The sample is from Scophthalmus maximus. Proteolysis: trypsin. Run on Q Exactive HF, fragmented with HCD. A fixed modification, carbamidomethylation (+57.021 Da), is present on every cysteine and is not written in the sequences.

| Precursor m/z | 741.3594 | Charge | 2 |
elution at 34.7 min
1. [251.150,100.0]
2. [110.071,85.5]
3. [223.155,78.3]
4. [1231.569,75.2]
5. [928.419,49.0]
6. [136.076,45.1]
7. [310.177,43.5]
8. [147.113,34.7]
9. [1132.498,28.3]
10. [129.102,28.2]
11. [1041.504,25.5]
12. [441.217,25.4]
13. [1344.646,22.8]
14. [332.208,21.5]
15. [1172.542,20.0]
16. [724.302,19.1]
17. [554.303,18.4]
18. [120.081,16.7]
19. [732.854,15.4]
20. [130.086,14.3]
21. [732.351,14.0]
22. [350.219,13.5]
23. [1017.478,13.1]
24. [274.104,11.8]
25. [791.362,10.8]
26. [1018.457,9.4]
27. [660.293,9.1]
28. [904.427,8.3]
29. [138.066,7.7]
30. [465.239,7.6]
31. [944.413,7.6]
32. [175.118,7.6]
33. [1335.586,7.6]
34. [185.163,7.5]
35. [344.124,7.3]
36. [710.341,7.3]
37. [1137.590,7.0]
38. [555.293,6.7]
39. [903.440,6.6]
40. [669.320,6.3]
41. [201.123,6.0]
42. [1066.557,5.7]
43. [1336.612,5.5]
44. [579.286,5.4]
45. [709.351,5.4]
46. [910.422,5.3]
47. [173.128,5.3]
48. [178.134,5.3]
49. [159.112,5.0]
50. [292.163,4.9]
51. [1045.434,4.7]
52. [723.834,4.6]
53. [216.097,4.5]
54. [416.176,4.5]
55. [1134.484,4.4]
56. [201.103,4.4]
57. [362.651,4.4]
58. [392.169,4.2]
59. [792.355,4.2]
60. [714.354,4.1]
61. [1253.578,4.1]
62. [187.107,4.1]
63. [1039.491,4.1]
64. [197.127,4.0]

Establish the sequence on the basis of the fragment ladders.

Given a precursor m/z of 741.3594 and a charge of 2+, the neutral mass equals 1480.704 Da.

y-ion series, C-terminus onward, starting at 19.018 (water plus a proton):
y1 147.113: +128.095 = K
y2 310.177: +163.064 = Y
y3 441.217: +131.040 = M
y4 554.303: +113.086 = L/I
y5 669.320: +115.017 = D
y7 903.440: +234.120 = a gap, perhaps A + Y, or F + S, or H + P
y8 1017.478: +114.038 = N
y9 1132.498: +115.020 = D
y10 1231.569: +99.071 = V
y11 1344.646: +113.077 = L/I
The last y ion falls 137.07 short of MH+, which corresponds to H

With a proton (1.007) as the starting point, the b ladder from the N-terminus reads:
b2 251.150: +250.143 = a gap, perhaps H + L/I
b3 350.219: +99.069 = V
b4 465.239: +115.020 = D
b5 579.286: +114.047 = N
b? 928.419: +349.133 = a gap, perhaps W + Y
b? 1041.504: +113.085 = L/I
b? 1172.542: +131.038 = M
b? 1335.586: +163.044 = Y
From the final b ion to the full peptide (MH+, water subtracted): 128.11 = K

Combined: HLVDN<234.120>DLMYK. These steps give only the mass of each gap. Each L may be isoleucine.

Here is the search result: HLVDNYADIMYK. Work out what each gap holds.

- YA: calculated 234.100, observed 234.120
Peptide mass: 1480.702 Da (calculated).

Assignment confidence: 99%
Identified fragments: 251.150 -> b2, 110.071 -> imm(H), 223.155 -> a2, 1231.569 -> y10, 928.419 -> b8, 136.076 -> imm(Y), 310.177 -> y2, 147.113 -> y1, 1132.498 -> y9, 129.102 -> y1-H2O, 1041.504 -> b9, 441.217 -> y3, 1344.646 -> y11, 332.208 -> b3-H2O, 1172.542 -> b10, 554.303 -> y4, 732.854 -> prec-NH3^2, 130.086 -> y1-NH3, 732.351 -> prec-H2O^2, 350.219 -> b3, 1017.478 -> y8, 465.239 -> b4, 1335.586 -> b11, 903.440 -> y7, 669.320 -> y5, 579.286 -> b5